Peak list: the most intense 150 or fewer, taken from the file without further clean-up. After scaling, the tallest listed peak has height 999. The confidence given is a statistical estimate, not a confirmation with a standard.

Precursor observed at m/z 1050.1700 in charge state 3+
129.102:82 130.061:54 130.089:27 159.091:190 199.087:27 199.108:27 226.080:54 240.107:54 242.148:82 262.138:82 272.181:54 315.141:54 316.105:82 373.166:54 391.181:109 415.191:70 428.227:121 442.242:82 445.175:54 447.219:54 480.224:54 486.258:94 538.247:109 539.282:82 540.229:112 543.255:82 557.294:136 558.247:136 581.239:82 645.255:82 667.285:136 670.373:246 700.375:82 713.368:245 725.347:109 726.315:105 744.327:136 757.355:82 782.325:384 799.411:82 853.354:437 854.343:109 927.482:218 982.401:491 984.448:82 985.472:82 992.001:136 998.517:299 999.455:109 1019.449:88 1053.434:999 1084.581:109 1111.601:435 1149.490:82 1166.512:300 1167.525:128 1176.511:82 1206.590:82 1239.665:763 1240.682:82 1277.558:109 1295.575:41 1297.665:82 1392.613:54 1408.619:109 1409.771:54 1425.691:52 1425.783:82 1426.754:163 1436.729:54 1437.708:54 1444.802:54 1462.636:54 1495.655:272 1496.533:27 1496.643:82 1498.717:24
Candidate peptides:
  KIEDAIEQAIQWLDSNQLAEADEFEDK (0.99)
Calculated mass: 3147.4884 Da | Matched intensity: 69% | Bonds covered: 20 of 26 | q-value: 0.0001 | Neutral mass: 3147.488 Da
Peak identities:
* 129.102 = y1-H2O
* 130.089 = y1-NH3
* 159.091 = imm. W
* 242.148 = IQ internal
* 262.138 = y2
* 373.166 = y3-H2O
* 391.181 = y3
* 428.227 = IQW internal
* 486.258 = b4
* 538.247 = y4
* 539.282 = b5-H2O
* 543.255 = QWLD internal
* 557.294 = b5
* 667.285 = y5
* 670.373 = b6
* 713.368 = b12²⁺
* 782.325 = y6
* 799.411 = b7
* 853.354 = y7
* 927.482 = b8
* 982.401 = y8
* 992.001 = b17²⁺
* 998.517 = b9
* 1019.449 = y17²⁺
* 1053.434 = y9
* 1111.601 = b10
* 1149.490 = y10-NH3
* 1166.512 = y10
* 1167.525 = y10 isotope
* 1239.665 = b11
* 1277.558 = y11-NH3
* 1408.619 = y12
* 1495.655 = y13

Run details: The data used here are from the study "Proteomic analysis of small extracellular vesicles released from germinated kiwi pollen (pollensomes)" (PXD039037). Sample origin: Actinidia chinensis. Sample details: material: extracellular vesicles from pollen; treatment: germinated pollen; medium: germination medium (10% sucrose, boric acid, calcium nitrate). Proteins were digested with trypsin. MS instrument: TripleTOF 6600.